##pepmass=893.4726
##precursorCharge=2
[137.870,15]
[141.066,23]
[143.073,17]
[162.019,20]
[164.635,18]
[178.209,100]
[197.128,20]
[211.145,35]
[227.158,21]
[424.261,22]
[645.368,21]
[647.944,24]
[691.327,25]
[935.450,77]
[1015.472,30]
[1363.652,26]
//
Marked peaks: 691.327 (y6) | 935.450 (y8 +PF) | 1363.652 (y12) | 211.145 (b2 +LP)
Candidates:
* LPVINSLNPFLNSDDK - strong
Mods: none; Theoretical neutral mass: 1784.9309 Da; Precursor mass error: -0.1 ppm; Share of listed intensity explained: 33%; Bonds covered: 4 of 15; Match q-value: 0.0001; From protein: Uncharacterized protein LOC113507609 isoform X1 (LOC113507609, A0A7E5X1H3); Residues: 1278-1293; Protein's organism: Trichoplusia ni; Order not shown by the fragments: L1-P2, V3-I4, N5-N8, P9-F10, L11-K16

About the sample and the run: The study's record names Spodoptera frugiperda and Trichoplusia ni. The sample: strain: High Five; material: cells; extract: tryptic peptides, high pH reversed-phase prefractionated; method: MaxQuant Andromeda peak list, HCD FTMS. Protein cleavage by trypsin. Multiply charged fragments may be listed at their singly charged m/z, since the data were charge-deconvoluted.